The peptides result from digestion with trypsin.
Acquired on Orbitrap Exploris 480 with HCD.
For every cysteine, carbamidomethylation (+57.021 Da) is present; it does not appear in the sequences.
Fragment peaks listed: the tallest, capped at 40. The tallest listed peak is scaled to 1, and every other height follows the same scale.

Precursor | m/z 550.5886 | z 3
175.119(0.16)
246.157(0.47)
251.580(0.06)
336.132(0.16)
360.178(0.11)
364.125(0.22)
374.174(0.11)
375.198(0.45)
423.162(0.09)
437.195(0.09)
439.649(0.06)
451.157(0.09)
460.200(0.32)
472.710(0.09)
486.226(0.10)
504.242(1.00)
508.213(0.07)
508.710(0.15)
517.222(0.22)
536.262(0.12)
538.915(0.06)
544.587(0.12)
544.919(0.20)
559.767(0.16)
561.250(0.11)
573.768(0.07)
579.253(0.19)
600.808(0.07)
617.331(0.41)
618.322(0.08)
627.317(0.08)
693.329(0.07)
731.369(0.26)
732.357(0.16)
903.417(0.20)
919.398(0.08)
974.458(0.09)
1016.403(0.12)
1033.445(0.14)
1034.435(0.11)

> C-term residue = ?
Arginine, i.e. R.

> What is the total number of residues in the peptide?
15 residues long.

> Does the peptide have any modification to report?
Affirmative: cyclisation to pyroglutamate on the N-terminus.

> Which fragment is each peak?
* 175.119 = y1
* 246.157 = y2
* 375.198 = y3
* 504.242 = y4
* 617.331 = y5
* 731.369 = y6
* 903.417 = y8
* 974.458 = y9
* 536.262 = y10^2
* 364.125 = b3
* 451.157 = b4
* 579.253 = b5
* 374.174 = b7^2
* 919.398 = b9
* 460.200 = b9^2
* 1033.445 = b10
* 517.222 = b10^2
* 573.768 = b11^2
* 486.226 = y4-H2O
* 1016.403 = b10-NH3
* 508.213 = b10-H2O^2
* 508.710 = b10-NH3^2
* 336.132 = a3
* 423.162 = a4
* 544.587 = precursor-H2O^3
* 544.919 = precursor-NH3^3

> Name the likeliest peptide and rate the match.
{"(pyro)-QDHSKPAGDNLEEAR": "almost certain"}

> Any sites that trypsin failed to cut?
Missed sites: 0.

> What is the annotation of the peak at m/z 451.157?
Peak m/z 451.157 -> b4: the first 4 residues (QDHS), charge 1+.

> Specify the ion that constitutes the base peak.
m/z 504.242 is due to y4, that is, the last 4 residues (EEAR), charge 1+.

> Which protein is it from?
Uncharacterized protein (RvY_08932-1, A0A1D1VGS6, Ramazzottius varieornatus), residues 123 to 137; number of other genes with the same peptide: 1.